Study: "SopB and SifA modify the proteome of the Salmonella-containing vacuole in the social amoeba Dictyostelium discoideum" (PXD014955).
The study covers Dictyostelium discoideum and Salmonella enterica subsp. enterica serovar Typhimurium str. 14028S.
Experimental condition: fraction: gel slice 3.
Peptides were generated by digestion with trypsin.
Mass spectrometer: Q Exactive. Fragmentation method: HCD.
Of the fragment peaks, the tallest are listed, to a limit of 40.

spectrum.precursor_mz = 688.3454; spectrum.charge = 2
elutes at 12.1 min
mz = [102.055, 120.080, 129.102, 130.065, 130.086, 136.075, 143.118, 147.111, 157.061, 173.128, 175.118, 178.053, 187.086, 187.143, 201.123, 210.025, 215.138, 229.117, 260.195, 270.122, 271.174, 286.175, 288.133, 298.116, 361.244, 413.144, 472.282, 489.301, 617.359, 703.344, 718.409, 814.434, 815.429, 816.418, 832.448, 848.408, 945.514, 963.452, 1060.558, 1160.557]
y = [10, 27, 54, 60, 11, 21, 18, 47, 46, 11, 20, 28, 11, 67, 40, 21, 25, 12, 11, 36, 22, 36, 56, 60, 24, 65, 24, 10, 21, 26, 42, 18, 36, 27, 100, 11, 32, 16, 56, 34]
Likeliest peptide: EWDINTQQTIK, probability 99%
Modifications: none
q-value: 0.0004
From protein: Myosin heavy chain kinase C (mhkC, Q8MY12)
Position in protein: 578-588
Species: Dictyostelium discoideum
Observed mass: 1374.676 Da
Peak assignments:
- a1+, 102.055
- y1-H2O+, 129.102
- y1-NH3+, 130.086
- y1+, 147.111
- internal TI-CO, 187.143
- internal DI-CO, 201.123
- internal TI, 215.138
- internal DI, 229.117
- y2+, 260.195
- a2+, 288.133
- b2-H2O+, 298.116
- y3+, 361.244
- b3-H2O+, 413.144
- y4+, 489.301
- y5+, 617.359
- y6+, 718.409
- y7-H2O+, 814.434
- y7-NH3+, 815.429
- y7+, 832.448
- y9+, 1060.558